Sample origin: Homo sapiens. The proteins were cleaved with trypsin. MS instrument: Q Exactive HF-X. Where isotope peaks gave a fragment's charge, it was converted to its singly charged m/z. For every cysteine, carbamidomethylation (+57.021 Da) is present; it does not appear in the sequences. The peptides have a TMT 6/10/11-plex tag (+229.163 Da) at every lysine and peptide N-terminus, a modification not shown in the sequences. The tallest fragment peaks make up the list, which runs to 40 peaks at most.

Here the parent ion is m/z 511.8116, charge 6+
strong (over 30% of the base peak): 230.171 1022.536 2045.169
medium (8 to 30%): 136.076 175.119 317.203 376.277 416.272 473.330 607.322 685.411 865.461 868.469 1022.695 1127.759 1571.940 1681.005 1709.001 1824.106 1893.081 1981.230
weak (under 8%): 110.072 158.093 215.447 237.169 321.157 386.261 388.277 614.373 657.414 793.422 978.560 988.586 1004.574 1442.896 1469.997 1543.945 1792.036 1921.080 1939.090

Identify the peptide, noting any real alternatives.
SQEGKPKEHTEPKSLPK (very high, 99%)

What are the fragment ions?
230.171 -> whole tag, 473.330 -> y2, 1571.940 -> b8, 1709.001 -> b9, 685.411 -> internal-TEPK, 1127.759 -> y6, 1681.005 -> a9, 376.277 -> y1, 317.203 -> b1, 110.072 -> H immonium, 1939.090 -> b11, 1792.036 -> b10-H2O, 1442.896 -> b7, 1543.945 -> a8, 237.169 -> y2++, 988.586 -> b5, 1921.080 -> b11-H2O